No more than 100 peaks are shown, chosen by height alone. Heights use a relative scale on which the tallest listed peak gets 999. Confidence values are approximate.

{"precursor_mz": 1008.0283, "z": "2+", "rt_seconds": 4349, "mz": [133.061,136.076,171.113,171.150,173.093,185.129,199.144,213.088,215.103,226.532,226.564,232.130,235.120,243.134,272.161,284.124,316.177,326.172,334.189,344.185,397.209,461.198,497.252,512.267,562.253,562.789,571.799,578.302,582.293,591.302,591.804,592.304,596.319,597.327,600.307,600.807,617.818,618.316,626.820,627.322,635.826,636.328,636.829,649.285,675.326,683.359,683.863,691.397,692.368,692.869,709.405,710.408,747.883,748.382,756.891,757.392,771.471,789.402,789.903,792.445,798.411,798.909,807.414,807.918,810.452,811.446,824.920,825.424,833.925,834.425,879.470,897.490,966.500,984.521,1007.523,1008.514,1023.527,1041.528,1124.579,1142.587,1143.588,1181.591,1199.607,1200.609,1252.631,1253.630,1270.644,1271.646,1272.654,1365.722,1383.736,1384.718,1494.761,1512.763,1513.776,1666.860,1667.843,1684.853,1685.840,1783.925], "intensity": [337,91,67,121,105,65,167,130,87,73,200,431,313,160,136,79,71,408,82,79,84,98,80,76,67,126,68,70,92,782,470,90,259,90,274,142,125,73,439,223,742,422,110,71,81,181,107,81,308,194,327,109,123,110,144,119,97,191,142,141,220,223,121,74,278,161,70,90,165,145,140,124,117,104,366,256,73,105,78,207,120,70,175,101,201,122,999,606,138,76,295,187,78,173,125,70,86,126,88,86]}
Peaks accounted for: 133.061 y1, 136.076 imm. Y, 171.113 AV internal, 171.150 VV-CO internal, 173.093 TA internal, 185.129 AL internal, 199.144 VV internal, 215.103 y2-NH3, 232.130 y2, 235.120 b2, 243.134 LE internal, 272.161 TAV internal, 316.177 b3-H2O, 326.172 LET-H2O internal, 334.189 b3, 344.185 LET internal, 497.252 b4, 512.267 b10-H2O++, 562.789 b11-H2O++, 571.799 b11++, 591.302 b12-H2O++, 591.804 b12-H2O++ isotope, 592.304 b12-H2O++ 2nd isotope, 596.319 b5, 597.327 b5 isotope, 600.307 b12++, 600.807 b12++ isotope, 626.820 b13-H2O++, 627.322 b13-H2O++ isotope, 635.826 b13++, 636.328 b13++ isotope, 636.829 b13++ 2nd isotope, 683.359 b14-H2O++, 683.863 b14-H2O++ isotope, 691.397 b6-H2O, 692.368 b14++, 692.869 b14++ isotope, 709.405 b6, 710.408 b6 isotope, 747.883 b15-H2O++, 748.382 b15-H2O++ isotope, 756.891 b15++, 757.392 b15++ isotope, 792.445 b7-H2O, 798.411 b16-H2O++, 798.909 b16-H2O++ isotope, 807.414 b16++, 807.918 b16++ isotope, 810.452 b7, 833.925 b17-H2O++, 834.425 b17-H2O++ isotope, 879.470 b8-H2O, 897.490 b8, 966.500 b9-H2O, 984.521 b9, 1023.527 b10-H2O, 1124.579 b11-H2O, 1142.587 b11, 1143.588 b11 isotope, 1181.591 b12-H2O, 1199.607 b12, 1200.609 b12 isotope, 1252.631 b13-H2O, 1253.630 b13-H2O isotope, 1270.644 b13, 1271.646 b13 isotope, 1272.654 b13 2nd isotope, 1365.722 b14-H2O, 1383.736 b14, 1494.761 b15-H2O, 1512.763 b15, 1513.776 b15 isotope, 1666.860 b17-H2O, 1684.853 b17, 1783.925 b18
Best match: HPVYVLTSSGTGALETAVVN
Confidence: 0.99
PTMs: none | Chemical formula: C89H143N23O30 | Error: +2.4 ppm | Intensity explained: 83% | Cleavages seen: 17 of 19 | Source protein: Serine-pyruvate aminotransferase/archaeal aspartate aminotransferase (Ferpe_0342, H9UAE0) | Peptide ends: one end was not made by the enzyme | Order taken from the database: H1-P2, G10-T11

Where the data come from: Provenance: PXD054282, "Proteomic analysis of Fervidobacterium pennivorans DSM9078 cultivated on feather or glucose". Sample from Fervidobacterium pennivorans DSM 9078. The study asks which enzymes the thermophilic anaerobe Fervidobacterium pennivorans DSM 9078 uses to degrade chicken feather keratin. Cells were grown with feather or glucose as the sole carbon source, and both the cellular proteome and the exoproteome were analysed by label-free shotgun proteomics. Experimental condition: strain: DSM 9078; genome: CP003260. Protein cleavage by trypsin. Measurements were performed with Orbitrap Exploris 480 as the instrument.